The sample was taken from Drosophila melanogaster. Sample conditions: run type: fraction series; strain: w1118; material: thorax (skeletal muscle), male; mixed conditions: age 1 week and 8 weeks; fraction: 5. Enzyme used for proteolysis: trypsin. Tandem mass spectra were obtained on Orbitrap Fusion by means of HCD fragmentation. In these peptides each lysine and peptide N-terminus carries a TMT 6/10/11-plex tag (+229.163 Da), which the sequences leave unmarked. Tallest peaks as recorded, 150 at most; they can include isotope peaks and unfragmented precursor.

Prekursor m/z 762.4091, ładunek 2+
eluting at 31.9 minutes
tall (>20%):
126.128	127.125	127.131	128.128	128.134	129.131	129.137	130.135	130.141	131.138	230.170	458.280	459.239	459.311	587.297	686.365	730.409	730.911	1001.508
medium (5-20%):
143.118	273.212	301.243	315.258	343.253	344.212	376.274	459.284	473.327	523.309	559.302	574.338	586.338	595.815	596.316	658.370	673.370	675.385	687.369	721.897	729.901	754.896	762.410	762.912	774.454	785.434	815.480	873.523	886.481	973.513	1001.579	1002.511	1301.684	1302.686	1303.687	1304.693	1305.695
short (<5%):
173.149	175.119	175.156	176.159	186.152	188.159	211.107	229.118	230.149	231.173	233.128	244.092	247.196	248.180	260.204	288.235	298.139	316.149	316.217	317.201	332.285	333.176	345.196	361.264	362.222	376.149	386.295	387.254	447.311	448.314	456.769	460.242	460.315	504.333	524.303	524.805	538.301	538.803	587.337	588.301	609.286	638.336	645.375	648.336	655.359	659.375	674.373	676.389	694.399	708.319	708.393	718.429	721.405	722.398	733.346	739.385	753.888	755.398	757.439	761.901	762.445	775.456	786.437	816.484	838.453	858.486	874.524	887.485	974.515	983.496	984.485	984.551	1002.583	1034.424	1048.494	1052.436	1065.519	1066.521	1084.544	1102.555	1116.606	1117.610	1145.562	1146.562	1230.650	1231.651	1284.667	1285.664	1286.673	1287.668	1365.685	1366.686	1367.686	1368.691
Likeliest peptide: NDQVVTDM[Oxidation]K
Posterior probability: 0.99
Modified residues: oxidation on M8; Formula: C58[13C]8H112N14[15N]2O22S; Monoisotopic mass: 1522.8067 Da; Precursor error: -2.0 ppm; Cleavages seen: 8 of 8; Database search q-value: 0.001; Measured neutral mass: 1522.804 Da
Fragment assignments: 730.409: prec-CH4SO++, 730.911: prec-CH4SO++ isotope, 230.170: tag ion, 127.131: reporter ion, 459.239: b2, 459.311: y2-CH4SO, 128.134: reporter ion, 129.131: reporter ion, 128.128: reporter ion, 129.137: reporter ion, 130.141: reporter ion, 130.135: reporter ion, 587.297: b3, 1001.508: b7, 131.138: reporter ion, 686.365: b4, 126.128: reporter ion, 127.125: reporter ion, 762.410: prec++, 785.434: b5, 658.370: a4, 675.385: y4-CH4SO, 774.454: y5-CH4SO, 376.274: y1, 344.212: b1, 1002.511: b7 isotope, 762.912: prec++ isotope, 1001.579: y7-CH4SO, 574.338: y3-CH4SO, 973.513: a7, 523.309: y2, 873.523: y6-CH4SO, 886.481: b6, 687.369: b4 isotope, 559.302: a3, 460.242: b2 isotope, 460.315: y2-CH4SO isotope, 231.173: tag ion isotope, 786.437: b5 isotope, 588.301: b3 isotope, 316.217: a1, 757.439: a5, 1116.606: y8-CH4SO, 775.456: y5-CH4SO isotope, 1002.583: y7-CH4SO isotope, 676.389: y4-CH4SO isotope, 659.375: a4 isotope, 739.385: y4, 858.486: a6, 1084.544: b8-CH4SO, 974.515: a7 isotope, 983.496: b7-H2O, 838.453: y5, 316.149: int VTD, 887.485: b6 isotope, 984.485: b7-NH3, 874.524: y6-CH4SO isotope, 1117.610: y8-CH4SO isotope, 298.139: int VTD-H2O, 753.888: prec-NH3++, 638.336: y3